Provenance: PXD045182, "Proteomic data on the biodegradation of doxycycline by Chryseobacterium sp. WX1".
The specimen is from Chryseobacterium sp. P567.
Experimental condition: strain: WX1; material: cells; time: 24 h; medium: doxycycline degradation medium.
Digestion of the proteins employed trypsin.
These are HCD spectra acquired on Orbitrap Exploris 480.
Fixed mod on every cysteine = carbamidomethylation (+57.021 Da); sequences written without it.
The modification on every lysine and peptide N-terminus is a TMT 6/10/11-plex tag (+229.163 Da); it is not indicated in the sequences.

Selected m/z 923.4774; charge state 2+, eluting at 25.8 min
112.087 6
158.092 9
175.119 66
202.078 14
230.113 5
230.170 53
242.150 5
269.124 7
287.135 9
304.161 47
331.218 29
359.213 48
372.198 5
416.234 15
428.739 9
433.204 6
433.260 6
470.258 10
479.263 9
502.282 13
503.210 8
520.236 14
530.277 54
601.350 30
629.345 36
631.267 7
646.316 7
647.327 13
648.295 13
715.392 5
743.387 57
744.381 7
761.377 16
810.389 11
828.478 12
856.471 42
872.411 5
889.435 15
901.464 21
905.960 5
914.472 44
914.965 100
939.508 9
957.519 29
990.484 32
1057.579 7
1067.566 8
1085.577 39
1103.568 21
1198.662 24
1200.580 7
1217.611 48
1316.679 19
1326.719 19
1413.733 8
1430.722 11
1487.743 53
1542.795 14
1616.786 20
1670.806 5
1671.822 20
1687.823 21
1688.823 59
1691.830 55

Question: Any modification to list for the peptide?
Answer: No modifications to list.

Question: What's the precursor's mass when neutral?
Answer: The neutral mass is 1844.940 Da, from (m/z − 1.00728) × 2.

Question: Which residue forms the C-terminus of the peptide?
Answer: Arginine, written R.

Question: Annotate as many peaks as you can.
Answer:
| m/z | ion |
|---|---|
| 175.119 | y1 |
| 304.161 | y2 |
| 433.204 | y3 |
| 520.236 | y4 |
| 648.295 | y5 |
| 761.377 | y6 |
| 889.435 | y7 |
| 990.484 | y8 |
| 1103.568 | y9 |
| 1217.611 | y10 |
| 1316.679 | y11 |
| 1430.722 | y12 |
| 1487.743 | y13 |
| 744.381 | y13++ |
| 359.213 | b1 |
| 416.234 | b2 |
| 530.277 | b3 |
| 629.345 | b4 |
| 743.387 | b5 |
| 856.471 | b6 |
| 957.519 | b7 |
| 1085.577 | b8 |
| 1198.662 | b9 |
| 1326.719 | b10 |
| 1542.795 | b12 |
| 158.092 | y1-NH3 |
| 287.135 | y2-NH3 |
| 503.210 | y4-NH3 |
| 631.267 | y5-NH3 |
| 872.411 | y7-NH3 |
| 1200.580 | y10-NH3 |
| 939.508 | b7-H2O |
| 1067.566 | b8-H2O |
| 331.218 | a1 |
| 502.282 | a3 |
| 601.350 | a4 |
| 715.392 | a5 |
| 828.478 | a6 |
| 1057.579 | a8 |
| 914.472 | p-H2O++ |
| 914.965 | p-NH3++ |
| 230.113 | internal-TQ |
| 242.150 | internal-QL |
| 112.087 | imm(R-NH3) |
| 230.170 | tag ion |

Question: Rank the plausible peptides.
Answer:
#1 EGNVNLTQLQSEER (99%)

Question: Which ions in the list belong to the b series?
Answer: b1, b2, b3, b4, b5, b6, b7, b8, b9, b10 and b12.